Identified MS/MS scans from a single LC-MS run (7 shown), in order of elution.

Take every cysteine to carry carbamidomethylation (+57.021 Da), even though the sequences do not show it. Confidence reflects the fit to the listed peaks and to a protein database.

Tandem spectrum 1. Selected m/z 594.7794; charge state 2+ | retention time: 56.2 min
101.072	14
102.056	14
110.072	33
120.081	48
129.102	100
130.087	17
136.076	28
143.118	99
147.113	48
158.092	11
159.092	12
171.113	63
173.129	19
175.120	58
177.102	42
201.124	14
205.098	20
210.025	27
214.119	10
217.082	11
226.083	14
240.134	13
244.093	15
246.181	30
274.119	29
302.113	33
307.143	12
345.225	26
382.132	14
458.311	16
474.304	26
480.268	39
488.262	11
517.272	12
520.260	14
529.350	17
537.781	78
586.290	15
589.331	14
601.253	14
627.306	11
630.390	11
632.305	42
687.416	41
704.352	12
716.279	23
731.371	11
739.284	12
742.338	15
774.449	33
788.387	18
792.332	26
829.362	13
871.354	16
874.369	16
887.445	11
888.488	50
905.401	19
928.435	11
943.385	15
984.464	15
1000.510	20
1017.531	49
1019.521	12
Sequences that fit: {"GFLEDHEDVK": "almost certain"}
Neutral mass: 1187.544 Da
Residues the ladder does not order: G1-F2, L3-E4, H6-D8
Peak annotations:
* 147.113 = y1+ +K
* 246.181 = y2+ +V
* 627.306 = y5+ +HED
* 742.338 = y6+ +D
* 984.464 = y8+ +LE
* 205.098 = b2+ +GF
* 943.385 = b8+
* 129.102 = y1-H2O+
* 130.087 = y1-NH3+
* 177.102 = a2+
* 102.056 = Imm-E
* 110.072 = Imm-H
* 120.081 = Imm-F
Probably co-isolated: AVENSGTAIGIR/2 at m/z 594.32, with b2+ 171.113, y1+ 175.120, y3+ 345.225, y4+ 458.311, y5+ 529.350, y6+ 630.390, y7+ 687.416, y8+ 774.449, y9+ 888.488, y10+ 1017.531

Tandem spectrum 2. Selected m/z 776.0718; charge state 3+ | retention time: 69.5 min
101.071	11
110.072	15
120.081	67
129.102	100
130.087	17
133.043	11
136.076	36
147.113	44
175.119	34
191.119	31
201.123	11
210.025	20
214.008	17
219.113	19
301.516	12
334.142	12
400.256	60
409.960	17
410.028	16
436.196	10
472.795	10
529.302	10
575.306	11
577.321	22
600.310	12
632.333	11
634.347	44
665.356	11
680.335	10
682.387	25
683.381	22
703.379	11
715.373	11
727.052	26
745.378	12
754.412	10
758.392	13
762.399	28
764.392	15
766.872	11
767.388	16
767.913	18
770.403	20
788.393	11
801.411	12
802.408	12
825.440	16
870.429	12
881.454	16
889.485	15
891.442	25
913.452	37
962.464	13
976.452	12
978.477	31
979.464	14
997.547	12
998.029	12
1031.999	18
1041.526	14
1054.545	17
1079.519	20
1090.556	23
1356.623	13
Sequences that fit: {"KLMKPPLYEFTSEQGPPHAR": "highly likely"}
Neutral mass: 2325.194 Da
Residues the ladder does not order: K1-K4, P5-F10, P16-A19
Peak annotations:
* 175.119 = y1+ +R
* 577.321 = y5+
* 634.347 = y6+ +G
* 762.399 = y7+ +Q
* 891.442 = y8+ +E
* 978.477 = y9+ +S
* 1079.519 = y10+ +T
* 913.452 = y16++
* 745.378 = y7-NH3+
* 1090.556 = y19-H2O++
* 770.403 = precursor-NH3+++
* 101.071 = Imm-Q
* 110.072 = Imm-H
* 120.081 = Imm-F
* 136.076 = Imm-Y

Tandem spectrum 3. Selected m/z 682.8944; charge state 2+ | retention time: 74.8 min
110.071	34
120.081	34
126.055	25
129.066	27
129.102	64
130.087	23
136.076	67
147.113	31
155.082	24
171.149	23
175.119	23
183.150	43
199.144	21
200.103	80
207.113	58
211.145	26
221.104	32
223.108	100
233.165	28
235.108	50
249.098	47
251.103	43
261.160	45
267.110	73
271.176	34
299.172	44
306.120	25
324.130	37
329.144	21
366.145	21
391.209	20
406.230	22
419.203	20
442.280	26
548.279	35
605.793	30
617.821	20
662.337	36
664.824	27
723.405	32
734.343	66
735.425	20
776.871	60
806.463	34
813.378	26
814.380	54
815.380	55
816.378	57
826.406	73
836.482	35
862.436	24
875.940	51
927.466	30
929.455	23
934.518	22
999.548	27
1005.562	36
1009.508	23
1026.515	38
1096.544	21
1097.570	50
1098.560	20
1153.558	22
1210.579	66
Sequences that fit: {"FLVAQAGVHPLGR": "highly likely"}
Neutral mass: 1363.774 Da
Residues the ladder does not order: F1-L2, G7-H9, P10-G12
Peak annotations:
* 175.119 = y1+ +R
* 442.280 = y4+ +PLG
* 735.425 = y7+ +GVH
* 806.463 = y8+ +A
* 934.518 = y9+ +Q
* 1005.562 = y10+ +A
* 261.160 = b2+ +FL
* 233.165 = a2+
* 110.071 = Imm-H
* 120.081 = Imm-F

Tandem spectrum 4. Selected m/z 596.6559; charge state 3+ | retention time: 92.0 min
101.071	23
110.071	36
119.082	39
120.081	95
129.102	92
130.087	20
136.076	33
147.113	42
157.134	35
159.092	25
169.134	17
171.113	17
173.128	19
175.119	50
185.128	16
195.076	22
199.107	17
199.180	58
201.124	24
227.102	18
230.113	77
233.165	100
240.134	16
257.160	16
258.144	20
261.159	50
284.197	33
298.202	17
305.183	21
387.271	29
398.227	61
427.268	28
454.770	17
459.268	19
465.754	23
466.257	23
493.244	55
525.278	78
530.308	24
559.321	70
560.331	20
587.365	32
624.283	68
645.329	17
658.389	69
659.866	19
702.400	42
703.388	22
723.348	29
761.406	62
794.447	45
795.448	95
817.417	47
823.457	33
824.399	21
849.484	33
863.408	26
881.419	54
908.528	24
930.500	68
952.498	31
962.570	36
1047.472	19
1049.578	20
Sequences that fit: {"ALKNPVGNLGTVMGMGTK": "almost certain"}
Neutral mass: 1786.946 Da
Residues the ladder does not order: A1-L2, K3-N4, P5-N8, G14-M15, G16-T17
Peak annotations:
* 147.113 = y1+ +K
* 305.183 = y3+ +GT
* 493.244 = y5+ +GM
* 624.283 = y6+ +M
* 723.348 = y7+ +V
* 824.399 = y8+ +T
* 881.419 = y9+ +G
* 185.128 = b2+ +AL
* 427.268 = b4+ +KN
* 794.447 = b8+
* 129.102 = y1-H2O+
* 130.087 = y1-NH3+
* 863.408 = y9-H2O+
* 157.134 = a2+

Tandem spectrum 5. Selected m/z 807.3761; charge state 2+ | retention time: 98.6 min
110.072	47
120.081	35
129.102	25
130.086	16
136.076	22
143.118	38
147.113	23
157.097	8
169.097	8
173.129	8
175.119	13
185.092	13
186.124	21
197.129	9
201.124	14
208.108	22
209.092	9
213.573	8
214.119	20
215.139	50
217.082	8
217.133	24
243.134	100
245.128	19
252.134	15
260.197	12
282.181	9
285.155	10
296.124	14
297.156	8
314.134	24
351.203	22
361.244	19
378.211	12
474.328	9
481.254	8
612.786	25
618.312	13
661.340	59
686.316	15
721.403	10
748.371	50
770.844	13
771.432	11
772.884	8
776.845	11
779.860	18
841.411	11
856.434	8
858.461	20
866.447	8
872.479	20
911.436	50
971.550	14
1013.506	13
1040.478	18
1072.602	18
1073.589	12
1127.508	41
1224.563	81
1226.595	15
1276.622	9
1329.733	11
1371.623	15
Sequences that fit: {"IEFPSEYSPNRFQ": "highly likely"}
Neutral mass: 1612.738 Da
Residues the ladder does not order: I1-E2, P9-Q13
Peak annotations:
* 661.340 = y5+
* 748.371 = y6+ +S
* 911.436 = y7+ +Y
* 1040.478 = y8+ +E
* 1127.508 = y9+ +S
* 1224.563 = y10+ +P
* 612.786 = y10++
* 1371.623 = y11+ +F
* 686.316 = y11++
* 243.134 = b2+ +IE
* 215.139 = a2+
* 157.097 = PS-CO internal
* 185.092 = PS internal
* 217.082 = SE internal
* 217.133 = FP-CO internal
* 245.128 = FP internal
* 296.124 = PSE-H2O internal
* 314.134 = PSE internal
* 120.081 = Imm-F
* 136.076 = Imm-Y

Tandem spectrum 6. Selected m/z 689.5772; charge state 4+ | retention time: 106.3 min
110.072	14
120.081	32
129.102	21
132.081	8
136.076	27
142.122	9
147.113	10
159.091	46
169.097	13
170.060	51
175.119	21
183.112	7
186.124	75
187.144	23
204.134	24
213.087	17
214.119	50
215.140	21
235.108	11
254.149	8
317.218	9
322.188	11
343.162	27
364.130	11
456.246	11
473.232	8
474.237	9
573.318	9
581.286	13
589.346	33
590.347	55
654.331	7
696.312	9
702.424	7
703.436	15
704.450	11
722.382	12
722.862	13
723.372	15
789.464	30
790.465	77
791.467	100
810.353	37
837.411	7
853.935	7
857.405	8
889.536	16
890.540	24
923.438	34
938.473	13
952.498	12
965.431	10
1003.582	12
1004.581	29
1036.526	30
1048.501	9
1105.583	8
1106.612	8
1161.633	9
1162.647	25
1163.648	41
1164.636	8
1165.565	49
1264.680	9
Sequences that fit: {"WPDFNGYGFNLHAEKEQGGQYIGK": "highly likely"}
Neutral mass: 2754.280 Da
Residues the ladder does not order: W1-Y7, G8-L11, A13-Q17, G18-Y21
Peak annotations:
* 147.113 = y1+ +K
* 204.134 = y2+ +G
* 317.218 = y3+ +I
* 722.382 = y7+
* 654.331 = y12++
* 722.862 = y13++ +H
* 938.473 = y17++
* 129.102 = y1-H2O+
* 186.124 = y2-H2O+
* 110.072 = Imm-H
* 120.081 = Imm-F
* 136.076 = Imm-Y
* 159.091 = Imm-W
Probably co-isolated: NVELLNDQMFR/2 at m/z 689.84, with y1+ 175.119, b2+ 214.119, y2+ 322.188, b3+ 343.162, b4+ 456.246, y4+ 581.286, y5+ 696.312, y6+ 810.353, y7+ 923.438, y8+ 1036.526, y9+ 1165.565

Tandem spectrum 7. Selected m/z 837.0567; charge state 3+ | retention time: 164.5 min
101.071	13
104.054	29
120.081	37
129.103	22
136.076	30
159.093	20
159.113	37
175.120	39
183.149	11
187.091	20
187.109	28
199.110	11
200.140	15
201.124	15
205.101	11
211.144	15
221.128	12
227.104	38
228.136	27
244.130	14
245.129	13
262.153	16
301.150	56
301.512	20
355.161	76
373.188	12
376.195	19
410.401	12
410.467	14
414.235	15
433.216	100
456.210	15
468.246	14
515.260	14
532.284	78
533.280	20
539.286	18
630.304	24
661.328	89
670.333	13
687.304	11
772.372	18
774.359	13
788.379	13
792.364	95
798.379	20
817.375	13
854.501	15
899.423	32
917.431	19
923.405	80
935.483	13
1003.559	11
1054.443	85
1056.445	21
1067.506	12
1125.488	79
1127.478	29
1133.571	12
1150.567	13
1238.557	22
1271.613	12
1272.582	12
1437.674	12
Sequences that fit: {"SVNLDTWTPEQIAMMMEVGNSR": "almost certain"}
Neutral mass: 2508.148 Da
Residues the ladder does not order: S1-V2, D5-T6, W7-T8, P9-Q11
Peak annotations:
* 175.120 = y1+ +R
* 262.153 = y2+ +S
* 376.195 = y3+ +N
* 433.216 = y4+ +G
* 532.284 = y5+ +V
* 661.328 = y6+ +E
* 792.364 = y7+ +M
* 923.405 = y8+ +M
* 1054.443 = y9+ +M
* 1125.488 = y10+ +A
* 1238.557 = y11+ +I
* 187.109 = b2+ +SV
* 301.150 = b3+ +N
* 414.235 = b4+ +L
* 630.304 = b6+ +DT
* 917.431 = b8+ +WT
* 1271.613 = b11+ +PEQ
* 245.129 = y2-NH3+
* 515.260 = y5-NH3+
* 774.359 = y7-H2O+
* 798.379 = b7-H2O+
* 899.423 = b8-H2O+
* 1437.674 = b13-H2O+
* 159.113 = a2+
* 199.110 = TP internal
* 200.140 = NL-CO internal
* 227.104 = PE internal
* 228.136 = NL internal
* 355.161 = PEQ internal
* 456.210 = TPEQ internal
* 468.246 = PEQI internal
* 539.286 = PEQIA internal
* 101.071 = Imm-Q
* 104.054 = Imm-M
* 159.093 = Imm-W

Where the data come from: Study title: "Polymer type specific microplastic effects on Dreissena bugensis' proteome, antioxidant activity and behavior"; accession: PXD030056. Organism of origin: Dreissena rostriformis bugensis. Sample details: material: digestive gland. The peptides result from digestion with trypsin. Spectra were acquired on Q Exactive HF-X.